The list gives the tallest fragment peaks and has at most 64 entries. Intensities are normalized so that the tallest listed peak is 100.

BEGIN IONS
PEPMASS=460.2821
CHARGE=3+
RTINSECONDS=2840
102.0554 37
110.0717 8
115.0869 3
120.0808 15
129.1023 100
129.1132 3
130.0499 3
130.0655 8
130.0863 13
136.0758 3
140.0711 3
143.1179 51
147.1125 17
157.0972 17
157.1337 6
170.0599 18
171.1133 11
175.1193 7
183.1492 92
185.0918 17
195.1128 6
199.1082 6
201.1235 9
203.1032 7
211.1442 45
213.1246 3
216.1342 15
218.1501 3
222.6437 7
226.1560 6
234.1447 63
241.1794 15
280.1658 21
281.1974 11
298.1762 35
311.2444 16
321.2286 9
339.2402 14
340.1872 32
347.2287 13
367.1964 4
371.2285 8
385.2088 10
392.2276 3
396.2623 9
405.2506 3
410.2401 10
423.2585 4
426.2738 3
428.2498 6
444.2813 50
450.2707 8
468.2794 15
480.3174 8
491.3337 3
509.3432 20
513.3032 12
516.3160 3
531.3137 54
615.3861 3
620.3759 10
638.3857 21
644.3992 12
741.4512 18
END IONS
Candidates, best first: {"GLKPIEPISPLSK": "99%"}
Modifications: none; Formula: C64H111N15O18; Monoisotopic mass: 1377.8232 Da; Error: +1.0 ppm; Backbone bonds with an ion: 10 of 12; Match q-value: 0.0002; From protein: Predicted 5' DNA nuclease, flap endonuclease-1-like, helix-3-turn-helix (H3TH) domain (SAMN04488557_1036, A0A1I7N1R6); Residues: 458-470; Neutral mass: 1377.824 Da; Order not fixed by the main ion series: G1-L2, K3-P4
Annotation:
- Imm-E, 102.0554
- y1-H2O, 129.1023
- y1-NH3, 130.0863
- a2, 143.1179
- y1, 147.1125
- internal SP-CO, 157.0972
- b2, 171.1133
- internal PI-CO, 183.1492
- internal SP, 185.0918
- internal IS, 201.1235
- internal PI, 211.1442
- y2-H2O, 216.1342
- y4²⁺, 222.6437
- internal KP, 226.1560
- y2, 234.1447
- internal PIS-H2O, 280.1658
- b3-H2O, 281.1974
- internal PIS, 298.1762
- internal LKP, 339.2402
- internal PIE, 340.1872
- y3, 347.2287
- y7²⁺, 371.2285
- internal SPLS, 385.2088
- b4, 396.2623
- y4-H2O, 426.2738
- y4, 444.2813
- b9²⁺, 468.2794
- b5-H2O, 491.3337
- b5, 509.3432
- y5-H2O, 513.3032
- y5, 531.3137
- b6-H2O, 620.3759
- b6, 638.3857
- y6, 644.3992
- y7, 741.4512

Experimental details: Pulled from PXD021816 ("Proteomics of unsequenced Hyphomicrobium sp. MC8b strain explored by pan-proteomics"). The biological source of the sample is Hyphomicrobium sp. MC8b. Protease for the digest: trypsin. Instrument = Q Exactive HF.